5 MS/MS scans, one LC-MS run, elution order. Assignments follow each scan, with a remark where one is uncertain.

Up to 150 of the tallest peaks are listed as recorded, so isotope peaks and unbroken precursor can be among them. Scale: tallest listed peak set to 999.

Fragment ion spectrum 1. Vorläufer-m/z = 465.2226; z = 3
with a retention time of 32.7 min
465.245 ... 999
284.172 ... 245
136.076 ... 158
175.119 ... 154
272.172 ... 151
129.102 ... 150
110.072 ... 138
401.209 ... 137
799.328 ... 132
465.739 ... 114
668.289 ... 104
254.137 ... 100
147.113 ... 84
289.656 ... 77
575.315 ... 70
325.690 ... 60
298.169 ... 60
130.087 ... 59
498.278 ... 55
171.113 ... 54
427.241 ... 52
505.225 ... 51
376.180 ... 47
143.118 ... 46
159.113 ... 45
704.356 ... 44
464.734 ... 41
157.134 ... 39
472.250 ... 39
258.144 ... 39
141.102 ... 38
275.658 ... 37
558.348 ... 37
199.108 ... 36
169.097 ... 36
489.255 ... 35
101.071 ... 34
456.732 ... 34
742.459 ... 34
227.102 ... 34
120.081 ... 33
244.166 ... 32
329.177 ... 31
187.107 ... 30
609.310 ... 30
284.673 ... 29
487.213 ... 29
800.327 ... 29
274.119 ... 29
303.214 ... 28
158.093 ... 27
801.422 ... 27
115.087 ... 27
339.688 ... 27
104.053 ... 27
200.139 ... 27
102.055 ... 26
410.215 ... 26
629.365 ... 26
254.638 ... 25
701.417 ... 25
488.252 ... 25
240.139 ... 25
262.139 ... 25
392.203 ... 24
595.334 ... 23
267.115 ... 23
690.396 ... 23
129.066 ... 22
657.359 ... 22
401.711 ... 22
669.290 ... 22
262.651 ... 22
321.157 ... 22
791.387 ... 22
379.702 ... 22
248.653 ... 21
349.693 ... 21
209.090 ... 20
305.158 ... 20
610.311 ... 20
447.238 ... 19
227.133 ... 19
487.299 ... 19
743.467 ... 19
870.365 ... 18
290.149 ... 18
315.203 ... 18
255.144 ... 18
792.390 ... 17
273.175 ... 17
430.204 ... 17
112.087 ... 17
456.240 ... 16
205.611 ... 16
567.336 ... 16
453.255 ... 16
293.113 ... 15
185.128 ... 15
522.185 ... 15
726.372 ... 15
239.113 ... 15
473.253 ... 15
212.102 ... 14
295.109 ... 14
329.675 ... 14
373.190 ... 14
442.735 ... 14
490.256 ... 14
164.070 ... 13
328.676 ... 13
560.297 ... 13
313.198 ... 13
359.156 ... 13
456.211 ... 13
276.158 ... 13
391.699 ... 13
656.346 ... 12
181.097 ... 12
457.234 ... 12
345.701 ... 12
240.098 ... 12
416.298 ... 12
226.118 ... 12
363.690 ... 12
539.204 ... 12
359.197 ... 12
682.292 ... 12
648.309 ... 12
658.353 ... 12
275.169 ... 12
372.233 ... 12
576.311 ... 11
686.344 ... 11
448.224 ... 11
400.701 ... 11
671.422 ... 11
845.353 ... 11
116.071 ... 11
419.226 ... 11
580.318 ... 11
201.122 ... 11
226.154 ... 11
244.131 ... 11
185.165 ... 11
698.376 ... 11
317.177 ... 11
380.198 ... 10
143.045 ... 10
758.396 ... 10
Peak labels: 147.113 [y1]; 262.139 [y2]; 376.180 [y3]; 505.225 [y4]; 668.289 [y5]; 799.328 [y6]; 870.365 [y7]; 313.198 [b2]; 427.241 [b3]; 262.651 [b4^2]; 595.334 [b5]; 298.169 [b5^2]; 726.372 [b6]; 363.690 [b6^2]; 129.102 [y1-18]; 130.087 [y1-17]; 244.131 [y2-18]; 359.156 [y3-17]; 487.213 [y4-18]; 410.215 [b3-17]; 205.611 [b3-17^2]; 254.137 [b4-17^2]; 289.656 [b5-17^2]; 567.336 [a5]; 698.376 [a6]; 522.185 [internal YEND]; 102.055 [imm(E)]; 104.053 [imm(M)]; 112.087 [imm(R-17)]; 136.076 [imm(Y)]; 254.638 [b4-17^2 iso1]; 669.290 [y5 iso1]; 800.327 [y6 iso1]
Top candidate: (fo)-RKNPAMYENDK (confidence 55%) / RK(fo)NPAMYENDK (confidence 30%) / anything else (confidence 15%)
The site of the modification is ambiguous.

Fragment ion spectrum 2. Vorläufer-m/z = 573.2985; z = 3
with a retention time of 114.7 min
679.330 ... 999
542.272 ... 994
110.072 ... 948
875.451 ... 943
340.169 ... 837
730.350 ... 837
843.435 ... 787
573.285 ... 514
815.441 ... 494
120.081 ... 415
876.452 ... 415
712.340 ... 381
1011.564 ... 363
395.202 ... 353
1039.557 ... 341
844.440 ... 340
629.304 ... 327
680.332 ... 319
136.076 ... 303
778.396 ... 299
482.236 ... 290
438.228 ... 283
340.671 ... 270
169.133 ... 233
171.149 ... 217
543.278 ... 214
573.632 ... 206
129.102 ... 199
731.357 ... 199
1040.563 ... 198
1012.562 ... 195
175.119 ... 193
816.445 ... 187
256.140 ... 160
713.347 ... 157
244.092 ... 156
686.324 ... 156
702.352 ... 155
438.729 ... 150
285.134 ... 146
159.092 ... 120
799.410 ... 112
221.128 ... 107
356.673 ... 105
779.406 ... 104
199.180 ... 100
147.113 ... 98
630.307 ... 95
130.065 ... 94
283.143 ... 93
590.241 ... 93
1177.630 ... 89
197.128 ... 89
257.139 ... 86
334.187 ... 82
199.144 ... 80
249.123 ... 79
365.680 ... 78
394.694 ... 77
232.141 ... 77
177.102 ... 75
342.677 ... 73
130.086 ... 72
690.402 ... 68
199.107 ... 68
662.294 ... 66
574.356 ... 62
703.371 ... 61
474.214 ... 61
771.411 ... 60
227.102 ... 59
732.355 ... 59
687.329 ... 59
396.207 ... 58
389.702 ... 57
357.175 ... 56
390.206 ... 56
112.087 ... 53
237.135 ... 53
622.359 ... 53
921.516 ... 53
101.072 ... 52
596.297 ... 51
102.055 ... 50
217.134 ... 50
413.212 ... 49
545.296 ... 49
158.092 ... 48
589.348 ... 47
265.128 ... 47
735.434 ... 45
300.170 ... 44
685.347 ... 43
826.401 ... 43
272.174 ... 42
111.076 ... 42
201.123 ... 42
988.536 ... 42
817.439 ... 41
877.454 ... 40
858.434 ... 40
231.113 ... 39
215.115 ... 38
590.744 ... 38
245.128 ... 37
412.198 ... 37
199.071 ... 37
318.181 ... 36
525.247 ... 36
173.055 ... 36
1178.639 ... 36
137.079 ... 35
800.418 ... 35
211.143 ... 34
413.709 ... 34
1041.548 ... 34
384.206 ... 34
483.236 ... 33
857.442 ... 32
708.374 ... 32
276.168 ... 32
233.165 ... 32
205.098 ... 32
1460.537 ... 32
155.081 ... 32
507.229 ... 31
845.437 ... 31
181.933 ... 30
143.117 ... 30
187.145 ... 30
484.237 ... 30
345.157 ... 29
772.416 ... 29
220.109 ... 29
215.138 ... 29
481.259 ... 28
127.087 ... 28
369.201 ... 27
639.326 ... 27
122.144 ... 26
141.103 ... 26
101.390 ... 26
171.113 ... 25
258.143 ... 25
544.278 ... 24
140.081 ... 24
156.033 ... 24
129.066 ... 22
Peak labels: 175.119 [y1]; 232.141 [y2]; 395.202 [y3]; 542.272 [y4]; 679.330 [y5]; 340.169 [y5^2]; 778.396 [y6]; 389.702 [y6^2]; 875.451 [y7]; 438.228 [y7^2]; 988.536 [y8]; 545.296 [y9^2]; 256.140 [b2]; 177.102 [b3^2]; 482.236 [b4]; 629.304 [b5]; 730.350 [b6]; 365.680 [b6^2]; 843.435 [b7]; 1039.557 [b9]; 158.092 [y1-17]; 215.115 [y2-17]; 525.247 [y4-17]; 712.340 [b6-18]; 356.673 [b6-18^2]; 826.401 [b7-17]; 413.212 [b7-18^2]; 702.352 [a6]; 815.441 [a7]; 1011.564 [a9]; 169.133 [internal PV-28]; 187.145 [internal TL-28]; 197.128 [internal PV]; 199.107 [internal PE-28]; 211.143 [internal LP]; 215.138 [internal TL]; 221.128 [internal FT-28]; 227.102 [internal PE]; 231.113 [internal FT-18]; 237.135 [internal VH]; 249.123 [internal FT]; 257.139 [internal HF-28]; 285.134 [internal HF]; 334.187 [internal PVH]; 481.259 [internal PVHF]; 102.055 [imm(E)]; 110.072 [imm(H)]; 112.087 [imm(R-17)]; 120.081 [imm(F)]; 136.076 [imm(Y)]; 111.076 [imm(H) iso1]; 137.079 [imm(Y) iso1]; 258.143 [internal HF-28 iso1]; 340.671 [y5^2 iso1]; 357.175 [b6-18^2 iso1]; 390.206 [y6^2 iso1]; 396.207 [y3 iso1]; 438.729 [y7^2 iso1]; 483.236 [b4 iso1]; 543.278 [y4 iso1]; 544.278 [y4 iso2]; 630.307 [b5 iso1]; 680.332 [y5 iso1]; 713.347 [b6-18 iso1]; 731.357 [b6 iso1]; 732.355 [b6 iso2]; 779.406 [y6 iso1]; 816.445 [a7 iso1]; 844.440 [b7 iso1]; 845.437 [b7 iso2]; 876.452 [y7 iso1]; 877.454 [y7 iso2]; 1012.562 [a9 iso1]; 1040.563 [b9 iso1]
Top candidate: (fo)-ARPEFTLPVHFYGR (confidence 80%) / anything else (confidence 20%)

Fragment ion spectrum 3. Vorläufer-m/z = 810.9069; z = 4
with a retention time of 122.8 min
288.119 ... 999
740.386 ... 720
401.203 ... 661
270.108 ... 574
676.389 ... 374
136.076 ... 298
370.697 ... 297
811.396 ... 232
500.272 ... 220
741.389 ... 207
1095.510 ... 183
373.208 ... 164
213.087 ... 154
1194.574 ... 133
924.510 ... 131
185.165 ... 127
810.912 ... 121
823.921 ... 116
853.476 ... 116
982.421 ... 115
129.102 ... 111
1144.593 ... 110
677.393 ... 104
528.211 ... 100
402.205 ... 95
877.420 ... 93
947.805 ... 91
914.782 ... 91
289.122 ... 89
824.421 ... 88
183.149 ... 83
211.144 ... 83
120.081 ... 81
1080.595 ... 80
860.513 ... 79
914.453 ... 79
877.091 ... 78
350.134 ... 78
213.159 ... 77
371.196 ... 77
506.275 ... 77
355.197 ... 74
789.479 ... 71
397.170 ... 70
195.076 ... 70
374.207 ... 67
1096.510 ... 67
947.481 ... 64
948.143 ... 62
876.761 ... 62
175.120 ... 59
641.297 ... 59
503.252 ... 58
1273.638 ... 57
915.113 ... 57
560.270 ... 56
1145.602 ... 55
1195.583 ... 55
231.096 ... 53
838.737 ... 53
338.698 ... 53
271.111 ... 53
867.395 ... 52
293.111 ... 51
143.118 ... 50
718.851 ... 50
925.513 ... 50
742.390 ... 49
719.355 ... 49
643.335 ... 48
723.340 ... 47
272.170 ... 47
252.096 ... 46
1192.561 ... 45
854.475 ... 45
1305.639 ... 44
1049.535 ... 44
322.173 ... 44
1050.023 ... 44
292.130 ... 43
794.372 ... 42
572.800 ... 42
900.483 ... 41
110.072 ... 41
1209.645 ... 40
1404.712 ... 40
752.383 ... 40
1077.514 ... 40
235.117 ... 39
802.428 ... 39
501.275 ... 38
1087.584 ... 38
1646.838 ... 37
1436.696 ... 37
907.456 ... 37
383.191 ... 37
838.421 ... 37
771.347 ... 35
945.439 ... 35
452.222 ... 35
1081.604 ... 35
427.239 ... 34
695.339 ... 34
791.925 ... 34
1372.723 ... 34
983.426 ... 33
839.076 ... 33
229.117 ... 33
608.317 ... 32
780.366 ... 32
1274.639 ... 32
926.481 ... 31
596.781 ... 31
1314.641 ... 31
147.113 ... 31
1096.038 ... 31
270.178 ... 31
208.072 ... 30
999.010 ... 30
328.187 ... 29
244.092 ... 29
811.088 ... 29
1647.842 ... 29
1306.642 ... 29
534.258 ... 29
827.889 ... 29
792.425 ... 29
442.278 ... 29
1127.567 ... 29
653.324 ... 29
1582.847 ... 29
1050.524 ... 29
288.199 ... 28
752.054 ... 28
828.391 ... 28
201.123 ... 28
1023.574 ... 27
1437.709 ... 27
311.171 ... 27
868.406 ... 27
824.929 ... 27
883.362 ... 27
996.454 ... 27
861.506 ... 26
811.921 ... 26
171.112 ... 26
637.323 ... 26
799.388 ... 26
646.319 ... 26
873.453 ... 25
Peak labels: 175.120 [y1]; 506.275 [y4]; 643.335 [y5]; 322.173 [y5^2]; 740.386 [y6]; 370.697 [y6^2]; 853.476 [y7]; 427.239 [y7^2]; 924.510 [y8]; 1087.584 [y9]; 1144.593 [y10]; 572.800 [y10^2]; 1273.638 [y11]; 637.323 [y11^2]; 1436.696 [y12]; 718.851 [y12^2]; 1646.838 [y14]; 823.921 [y14^2]; 873.453 [y15^2]; 999.010 [y17^2]; 1049.535 [y18^2]; 1127.567 [y20^2]; 752.054 [y20^3]; 838.421 [y23^3]; 1314.641 [y24^2]; 876.761 [y24^3]; 914.453 [y25^3]; 947.481 [y26^3]; 231.096 [b2]; 288.119 [b3]; 401.203 [b4]; 500.272 [b5]; 1077.514 [b21^2]; 1194.574 [b23^2]; 442.278 [y4-64]; 676.389 [y6-64]; 338.698 [y6-64^2]; 789.479 [y7-64]; 860.513 [y8-64]; 1023.574 [y9-64]; 1080.595 [y10-64]; 1209.645 [y11-64]; 1582.847 [y14-64]; 791.925 [y14-64^2]; 1305.639 [y24-18^2]; 213.087 [b2-18]; 270.108 [b3-18]; 383.191 [b4-18]; 373.208 [a4]; 810.912 [precursor^4]; 143.118 [internal GI-28]; 171.112 [internal GI]; 183.149 [internal PI-28]; 185.165 [internal IV-28]; 201.123 [internal VT]; 211.144 [internal PI]; 213.159 [internal IV]; 229.117 [internal LD]; 235.117 [internal PH]; 292.130 [internal GYA]; 293.111 [internal YE]; 311.171 [internal NVP]; 328.187 [internal VLD]; 350.134 [internal YEG]; 374.207 [internal PIY]; 503.252 [internal PIYE]; 560.270 [internal PIYEG]; 723.340 [internal PIYEGY]; 110.072 [imm(H)]; 136.076 [imm(Y)]; 271.111 [b3-18 iso1]; 289.122 [b3 iso1]; 371.196 [y6^2 iso1]; 402.205 [b4 iso1]; 501.275 [b5 iso1]; 677.393 [y6-64 iso1]; 719.355 [y12^2 iso1]; 741.389 [y6 iso1]; 742.390 [y6 iso2]; 752.383 [y20^3 iso1]; 792.425 [y14-64^2 iso1]; 824.421 [y14^2 iso1]; 824.929 [y14^2 iso2]; 854.475 [y7 iso1]; 877.091 [y24^3 iso1]; 877.420 [y24^3 iso2]; 914.782 [y25^3 iso1]; 915.113 [y25^3 iso2]; 925.513 [y8 iso1]; 1081.604 [y10-64 iso1]; 1145.602 [y10 iso1]; 1274.639 [y11 iso1]; 1437.709 [y12 iso1]; 1647.842 [y14 iso1]
Top candidate: (fo)-TTGIVLDSGDGVTHNVPIYEGYALPHAIM(ox)R (confidence 85%) / anything else (confidence 15%)

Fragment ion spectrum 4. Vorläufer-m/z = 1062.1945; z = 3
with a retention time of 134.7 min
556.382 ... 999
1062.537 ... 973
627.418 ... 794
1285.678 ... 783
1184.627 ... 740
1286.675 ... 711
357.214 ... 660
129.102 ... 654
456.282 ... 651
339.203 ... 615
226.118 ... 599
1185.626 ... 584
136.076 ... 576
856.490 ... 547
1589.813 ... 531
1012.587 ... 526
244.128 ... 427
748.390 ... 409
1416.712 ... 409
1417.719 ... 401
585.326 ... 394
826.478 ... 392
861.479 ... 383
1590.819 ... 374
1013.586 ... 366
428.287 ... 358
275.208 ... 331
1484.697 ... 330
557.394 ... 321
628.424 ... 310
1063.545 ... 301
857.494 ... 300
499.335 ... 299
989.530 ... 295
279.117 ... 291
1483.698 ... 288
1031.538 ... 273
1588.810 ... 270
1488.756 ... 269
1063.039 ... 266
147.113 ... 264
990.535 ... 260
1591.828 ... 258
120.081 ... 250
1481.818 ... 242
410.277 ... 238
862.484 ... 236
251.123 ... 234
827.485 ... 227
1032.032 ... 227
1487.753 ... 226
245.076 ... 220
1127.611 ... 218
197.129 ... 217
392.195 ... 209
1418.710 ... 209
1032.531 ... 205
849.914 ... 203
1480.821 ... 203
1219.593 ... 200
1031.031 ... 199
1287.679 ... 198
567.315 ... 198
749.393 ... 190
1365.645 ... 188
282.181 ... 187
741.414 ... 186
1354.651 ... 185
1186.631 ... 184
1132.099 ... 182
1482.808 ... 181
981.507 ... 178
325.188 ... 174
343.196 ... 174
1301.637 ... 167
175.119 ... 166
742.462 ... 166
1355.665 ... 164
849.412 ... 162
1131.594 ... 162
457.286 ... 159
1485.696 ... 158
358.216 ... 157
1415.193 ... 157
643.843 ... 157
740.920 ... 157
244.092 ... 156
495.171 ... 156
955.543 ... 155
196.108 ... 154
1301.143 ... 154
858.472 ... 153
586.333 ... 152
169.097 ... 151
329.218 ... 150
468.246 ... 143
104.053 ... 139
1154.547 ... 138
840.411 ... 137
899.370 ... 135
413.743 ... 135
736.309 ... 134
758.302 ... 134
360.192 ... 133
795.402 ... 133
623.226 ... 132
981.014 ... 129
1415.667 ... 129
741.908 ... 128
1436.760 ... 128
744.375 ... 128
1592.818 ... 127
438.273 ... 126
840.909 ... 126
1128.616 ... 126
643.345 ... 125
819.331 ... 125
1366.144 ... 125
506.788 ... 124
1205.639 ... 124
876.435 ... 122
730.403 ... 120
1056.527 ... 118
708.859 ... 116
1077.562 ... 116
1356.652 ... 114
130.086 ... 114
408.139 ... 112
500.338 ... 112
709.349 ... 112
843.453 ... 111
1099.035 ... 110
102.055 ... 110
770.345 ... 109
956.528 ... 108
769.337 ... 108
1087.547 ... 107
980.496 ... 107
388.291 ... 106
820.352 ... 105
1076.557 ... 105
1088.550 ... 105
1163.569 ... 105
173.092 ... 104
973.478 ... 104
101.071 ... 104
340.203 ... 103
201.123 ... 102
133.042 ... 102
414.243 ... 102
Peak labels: 147.113 [y1]; 275.208 [y2]; 388.291 [y3]; 556.382 [y5]; 627.418 [y6]; 856.490 [y8]; 955.543 [y9]; 1012.587 [y10]; 506.788 [y10^2]; 1127.611 [y11]; 1184.627 [y12]; 1285.678 [y13]; 643.345 [y13^2]; 1416.712 [y14]; 708.859 [y14^2]; 1487.753 [y15]; 744.375 [y15^2]; 1588.810 [y16]; 973.478 [y19^2]; 244.128 [b2]; 357.214 [b3]; 456.282 [b4]; 585.326 [b5]; 748.390 [b6]; 861.479 [b7]; 989.530 [b8]; 1076.557 [b9]; 1354.651 [b11]; 1483.698 [b12]; 849.412 [b14^2]; 129.102 [y1-18]; 130.086 [y1-17]; 1356.652 [y25-17^2]; 226.118 [b2-18]; 339.203 [b3-18]; 438.273 [b4-18]; 567.315 [b5-18]; 843.453 [b7-18]; 840.411 [b14-18^2]; 876.435 [b15-17^2]; 329.218 [a3]; 428.287 [a4]; 1056.527 [precursor-17^3]; 169.097 [internal AP]; 173.092 [internal TA]; 245.076 [internal DE]; 282.181 [internal PAL]; 408.139 [internal YDE]; 410.277 [internal PALK]; 495.171 [internal SYDE]; 101.071 [imm(Q)]; 102.055 [imm(E)]; 104.053 [imm(M)]; 136.076 [imm(Y)]; 340.203 [b3-18 iso1]; 358.216 [b3 iso1]; 457.286 [b4 iso1]; 586.333 [b5 iso1]; 628.424 [y6 iso1]; 643.843 [y13^2 iso1]; 749.393 [b6 iso1]; 840.909 [b14-18^2 iso1]; 849.914 [b14^2 iso1]; 857.494 [y8 iso1]; 862.484 [b7 iso1]; 990.535 [b8 iso1]; 1013.586 [y10 iso1]; 1077.562 [b9 iso1]; 1128.616 [y11 iso1]; 1185.626 [y12 iso1]; 1186.631 [y12 iso2]; 1286.675 [y13 iso1]; 1287.679 [y13 iso2]; 1355.665 [b11 iso1]; 1417.719 [y14 iso1]; 1484.697 [b12 iso1]; 1485.696 [b12 iso2]; 1488.756 [y15 iso1]
Top candidate: (fo)-SKIVEYLQSYDEITAMTGDGVNDAPALKK (confidence 85%) / anything else (confidence 15%)

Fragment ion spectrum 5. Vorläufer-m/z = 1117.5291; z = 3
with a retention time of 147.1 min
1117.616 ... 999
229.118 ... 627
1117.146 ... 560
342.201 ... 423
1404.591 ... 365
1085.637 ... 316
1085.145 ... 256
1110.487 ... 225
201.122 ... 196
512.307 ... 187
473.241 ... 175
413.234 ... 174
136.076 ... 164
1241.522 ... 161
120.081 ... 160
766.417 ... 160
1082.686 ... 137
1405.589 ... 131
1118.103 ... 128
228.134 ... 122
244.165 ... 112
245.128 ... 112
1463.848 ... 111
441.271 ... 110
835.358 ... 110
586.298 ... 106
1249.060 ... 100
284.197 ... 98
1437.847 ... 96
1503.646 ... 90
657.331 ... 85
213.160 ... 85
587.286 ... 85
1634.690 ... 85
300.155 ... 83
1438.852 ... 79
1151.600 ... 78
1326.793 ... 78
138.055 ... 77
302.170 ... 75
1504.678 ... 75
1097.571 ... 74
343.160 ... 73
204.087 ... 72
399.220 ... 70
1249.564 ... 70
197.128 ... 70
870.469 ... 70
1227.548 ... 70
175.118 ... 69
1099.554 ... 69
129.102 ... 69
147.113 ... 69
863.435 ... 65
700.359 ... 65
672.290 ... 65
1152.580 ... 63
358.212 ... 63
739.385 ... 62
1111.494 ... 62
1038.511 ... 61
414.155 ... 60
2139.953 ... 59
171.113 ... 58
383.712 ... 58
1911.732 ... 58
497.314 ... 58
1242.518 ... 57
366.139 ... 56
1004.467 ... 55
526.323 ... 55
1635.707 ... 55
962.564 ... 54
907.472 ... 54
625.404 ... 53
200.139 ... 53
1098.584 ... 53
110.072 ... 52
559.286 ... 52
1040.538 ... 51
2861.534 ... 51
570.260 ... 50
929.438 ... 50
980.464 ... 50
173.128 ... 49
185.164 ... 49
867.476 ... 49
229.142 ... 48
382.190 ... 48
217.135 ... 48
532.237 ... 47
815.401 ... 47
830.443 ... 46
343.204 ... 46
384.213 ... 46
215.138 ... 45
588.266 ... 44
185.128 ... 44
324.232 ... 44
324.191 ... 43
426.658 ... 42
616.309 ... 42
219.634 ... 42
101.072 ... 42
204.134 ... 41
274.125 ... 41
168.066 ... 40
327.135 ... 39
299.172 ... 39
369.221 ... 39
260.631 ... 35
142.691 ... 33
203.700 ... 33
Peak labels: 147.113 [y1]; 204.134 [y2]; 672.290 [y6]; 835.358 [y7]; 1110.487 [y9]; 1241.522 [y10]; 1404.591 [y11]; 1503.646 [y12]; 1634.690 [y13]; 1249.060 [y20^2]; 229.118 [b2]; 342.201 [b3]; 441.271 [b4]; 512.307 [b5]; 129.102 [y1-18]; 324.191 [b3-18]; 201.122 [a2]; 284.197 [internal IVA]; 299.172 [internal AIN]; 343.160 [internal IND]; 358.212 [internal PFI]; 473.241 [internal DPFI]; 101.072 [imm(Q)]; 110.072 [imm(H)]; 120.081 [imm(F)]; 136.076 [imm(Y)]; 343.204 [b3 iso1]; 1111.494 [y9 iso1]; 1242.518 [y10 iso1]; 1249.564 [y20^2 iso1]; 1405.589 [y11 iso1]
Top candidate: VEIVAINDPFIDLNYMVYMFQYDS(fo)THGK (confidence 55%) / VEIVAINDPFIDLNYMVYMFQYDST(fo)HGK (confidence 30%) / anything else (confidence 15%)
The site of the modification is ambiguous.

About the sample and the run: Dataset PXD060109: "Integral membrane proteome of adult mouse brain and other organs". The biological material was derived from Mus musculus. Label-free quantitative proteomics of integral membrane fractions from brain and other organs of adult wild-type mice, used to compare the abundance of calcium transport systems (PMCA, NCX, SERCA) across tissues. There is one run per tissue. Conditions of this sample: genotype: wild type; material: skeletal muscle; extract: integral membrane fraction (carbonate-extracted); time: adult. The proteins had been digested by trypsin.